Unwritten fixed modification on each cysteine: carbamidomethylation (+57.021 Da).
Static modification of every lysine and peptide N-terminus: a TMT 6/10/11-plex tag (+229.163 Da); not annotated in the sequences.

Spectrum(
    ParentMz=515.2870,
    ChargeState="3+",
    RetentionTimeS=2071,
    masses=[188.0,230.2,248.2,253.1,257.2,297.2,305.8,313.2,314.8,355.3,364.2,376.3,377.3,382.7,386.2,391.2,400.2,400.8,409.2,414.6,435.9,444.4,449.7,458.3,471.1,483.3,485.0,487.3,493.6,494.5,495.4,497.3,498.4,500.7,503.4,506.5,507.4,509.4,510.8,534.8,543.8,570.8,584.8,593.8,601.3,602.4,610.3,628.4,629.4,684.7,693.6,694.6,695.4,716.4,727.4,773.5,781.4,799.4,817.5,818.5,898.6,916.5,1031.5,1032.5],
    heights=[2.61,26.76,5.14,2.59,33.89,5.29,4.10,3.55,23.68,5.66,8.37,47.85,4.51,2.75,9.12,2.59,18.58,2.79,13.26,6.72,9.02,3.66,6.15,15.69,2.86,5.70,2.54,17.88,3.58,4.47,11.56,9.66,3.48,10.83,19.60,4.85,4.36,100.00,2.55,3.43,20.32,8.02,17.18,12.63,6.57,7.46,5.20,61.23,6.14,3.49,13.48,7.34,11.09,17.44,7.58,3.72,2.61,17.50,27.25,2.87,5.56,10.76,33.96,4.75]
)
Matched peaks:
257.2  y2(2+)
314.8  y3(2+)
364.2  y4(2+)
376.3  y1
377.3  y1 isotope
400.2  b6-H2O(2+)
409.2  b6(2+)
458.3  b2
487.3  a3
495.4  y2-H2O
497.3  b3-H2O
498.4  b3-H2O isotope
509.4  parent-H2O(3+)
543.8  y8(2+)
584.8  b9(2+)
601.3  y9(2+)
602.4  b4
610.3  y3-H2O
628.4  y3
629.4  y3 isotope
716.4  b5
727.4  y4
799.4  b6-H2O
817.5  b6
818.5  b6 isotope
916.5  b7
1031.5  b8
1032.5  b8 isotope
Peptide candidates:
* IDGSNTVDHK | high
Molecular formula: C60[13C]8H112N16[15N]2O22; Theoretical neutral mass: 1542.8408 Da; Precursor error: -1.0 ppm; Bonds covered: 8 of 9; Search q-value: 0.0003; Protein match: 5'-3' exoribonuclease 1 (XRN1, Q8IZH2); Neutral mass: 1542.839 Da; Order taken from the database: G3-S4

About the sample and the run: organism=Homo sapiens. Recorded for this sample: fraction: 18. The sample was digested using trypsin. The instrument was Orbitrap Fusion Lumos, and the fragmentation method was CID. Fragment tolerance: 0.5 m/z.